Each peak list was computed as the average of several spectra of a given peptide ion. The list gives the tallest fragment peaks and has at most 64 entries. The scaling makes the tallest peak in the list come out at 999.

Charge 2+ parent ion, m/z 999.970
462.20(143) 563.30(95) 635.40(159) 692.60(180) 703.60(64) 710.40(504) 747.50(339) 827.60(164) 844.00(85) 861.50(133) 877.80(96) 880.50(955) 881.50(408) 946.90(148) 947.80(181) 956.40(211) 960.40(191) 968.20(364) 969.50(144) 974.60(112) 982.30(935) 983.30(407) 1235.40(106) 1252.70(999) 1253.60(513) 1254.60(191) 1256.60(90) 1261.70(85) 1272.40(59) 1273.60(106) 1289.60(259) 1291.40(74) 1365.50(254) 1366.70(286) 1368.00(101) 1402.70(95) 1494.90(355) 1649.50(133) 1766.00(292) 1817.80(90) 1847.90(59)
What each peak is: 1252.70 [y11], 880.50 [y8], 1253.60 [y11 iso1], 710.40 [y6], 881.50 [y8 iso1], 1494.90 [y13], 747.50 [b6], 1766.00 [b15], 1289.60 [b11], 1365.50 [y12], 462.20 [y4], 861.50 [b7], 563.30 [y5], 1817.80 [y16-H2O], 1261.70 [a11], 1272.40 [b11-NH3]
Match: YNINEINEEGIM(+15.99)TEVSK (prob. 99%)
PTMs: oxidation on M12
Intensity explained: 54%
Bond coverage: 9 of 16
Source protein: DNA repair protein rad50 (rad50, Q9UTJ8)
Order not fixed by the main ion series: Y1-N4, G10-I11, E14-V15, S16-K17

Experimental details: Organism of origin: Schizosaccharomyces pombe. The experiment used CID for fragmentation. Fragment m/z values are accurate only to about 0.5.